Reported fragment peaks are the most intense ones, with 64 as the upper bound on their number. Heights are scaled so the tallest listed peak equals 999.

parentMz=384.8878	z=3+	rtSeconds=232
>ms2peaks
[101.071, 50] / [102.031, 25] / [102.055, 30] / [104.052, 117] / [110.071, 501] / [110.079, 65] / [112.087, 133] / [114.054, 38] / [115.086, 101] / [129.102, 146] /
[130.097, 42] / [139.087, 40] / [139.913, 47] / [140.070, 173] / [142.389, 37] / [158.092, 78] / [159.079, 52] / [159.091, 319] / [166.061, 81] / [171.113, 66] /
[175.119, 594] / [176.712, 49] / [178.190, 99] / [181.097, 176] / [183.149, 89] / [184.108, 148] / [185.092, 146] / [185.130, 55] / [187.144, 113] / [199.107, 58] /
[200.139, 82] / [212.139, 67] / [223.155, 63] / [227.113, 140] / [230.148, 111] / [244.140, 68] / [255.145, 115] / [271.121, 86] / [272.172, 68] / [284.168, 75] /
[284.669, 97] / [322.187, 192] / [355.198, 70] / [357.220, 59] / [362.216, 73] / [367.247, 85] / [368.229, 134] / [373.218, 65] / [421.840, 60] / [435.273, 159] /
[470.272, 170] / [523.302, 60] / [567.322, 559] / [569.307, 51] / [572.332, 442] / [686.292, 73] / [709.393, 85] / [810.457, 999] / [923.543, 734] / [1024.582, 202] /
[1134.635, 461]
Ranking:
#1 QTLSRPPTPR (firm, 99%)
Modifications: none | Chemical formula: C49H85N17O15 | Intensity explained: 46% | Neutral mass: 1151.642 Da | Residues the ladder does not order: none
Annotated peaks: 101.071 (a1) | 112.087 (imm(R-NH3)) | 158.092 (y1-NH3) | 171.113 (PT-CO internal) | 175.119 (y1) | 181.097 (PT-H2O internal) | 199.107 (PT internal) | 244.140 (SR internal) | 255.145 (y2-NH3) | 272.172 (y2) | 284.168 (y5^2) | 362.216 (y6^2) | 373.218 (y3) | 470.272 (y4) | 567.322 (y5) | 569.307 (b5-NH3) | 810.457 (y7) | 923.543 (y8) | 1024.582 (y9)

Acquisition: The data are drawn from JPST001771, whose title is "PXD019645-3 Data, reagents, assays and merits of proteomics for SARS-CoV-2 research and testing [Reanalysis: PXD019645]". The study provides deep proteomes of cell line models used in SARS-CoV-2 research (Calu-3, Caco-2, ACE2-transfected A549, Vero E6) and follows proteome changes upon SARS-CoV-2 infection of Vero E6 cells. It also builds spectral libraries for DIA and PRM assays of viral proteins. Sample conditions: material: cells. Proteins were subjected to digestion with trypsin. The mass spectrometer used for acquisition was Orbitrap Fusion Lumos.